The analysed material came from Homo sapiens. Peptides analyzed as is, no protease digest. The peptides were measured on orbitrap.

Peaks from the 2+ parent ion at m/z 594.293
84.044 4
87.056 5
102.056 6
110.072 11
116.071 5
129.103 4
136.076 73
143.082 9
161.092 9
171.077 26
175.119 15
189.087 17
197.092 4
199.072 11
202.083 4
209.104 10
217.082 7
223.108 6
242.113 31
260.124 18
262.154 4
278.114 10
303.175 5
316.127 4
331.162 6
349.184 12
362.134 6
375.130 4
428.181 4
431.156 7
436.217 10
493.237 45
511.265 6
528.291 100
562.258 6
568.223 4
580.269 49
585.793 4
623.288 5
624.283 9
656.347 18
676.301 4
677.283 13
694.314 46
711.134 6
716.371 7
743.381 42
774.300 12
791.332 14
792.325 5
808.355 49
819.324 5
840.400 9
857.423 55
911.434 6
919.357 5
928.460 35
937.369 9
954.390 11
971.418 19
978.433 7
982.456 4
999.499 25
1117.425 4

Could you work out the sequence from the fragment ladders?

Precursor m/z 594.293 at 2+ works out to 1186.571 Da neutral mass.

y ions: C-terminus first, starting mass water plus a proton (19.018):
y1 175.119: +156.101 = R
y2 303.175: +128.056 = Q
y4 528.291: +225.116 = perhaps P + Q (order unknown)
y5 656.347: +128.056 = Q
y6 743.381: +87.034 = S
y7 857.423: +114.042 = N
y8 928.460: +71.037 = A
y9 999.499: +71.039 = A
Spacing between the final y ion and MH+: 188.08 = perhaps G + M, or S + T (order unknown)

Reading from the N-terminal end, the b series starts at a proton (1.007):
b2 189.087: +188.080 = perhaps G + M, or S + T (order unknown)
b3 260.124: +71.037 = A
b4 331.162: +71.038 = A

So far the sequence reads [188.080]AANSQ[225.116]QR, with masses in place of the unread parts.

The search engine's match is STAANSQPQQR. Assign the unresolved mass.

- ST: calculated 188.080, observed 188.080
- PQ: calculated 225.111, observed 225.116
Its calculated mass is 1186.569 Da, and the precursor gives 1186.571.

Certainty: 99%
Identified fragments: 84.044 = imm(Q-NH3); 87.056 = imm(N); 143.082 = internal-AA; 161.092 = a2; 171.077 = b2-H2O; 175.119 = y1; 189.087 = b2; 202.083 = internal-NS; 242.113 = b3-H2O; 260.124 = b3; 303.175 = y2; 331.162 = b4; 428.181 = b5-NH3; 511.265 = y4-NH3; 528.291 = y4; 656.347 = y5; 743.381 = y6; 840.400 = y7-NH3; 857.423 = y7; 911.434 = y8-NH3; 928.460 = y8; 999.499 = y9
Apparently also in the isolation window: ESYNNSGSSSR, 2+, precursor 594.25. Ions: 217.082 = b2; 349.184 = y3; 436.217 = y4; 493.237 = y5; 580.269 = y6; 694.314 = y7; 808.355 = y8; 971.418 = y9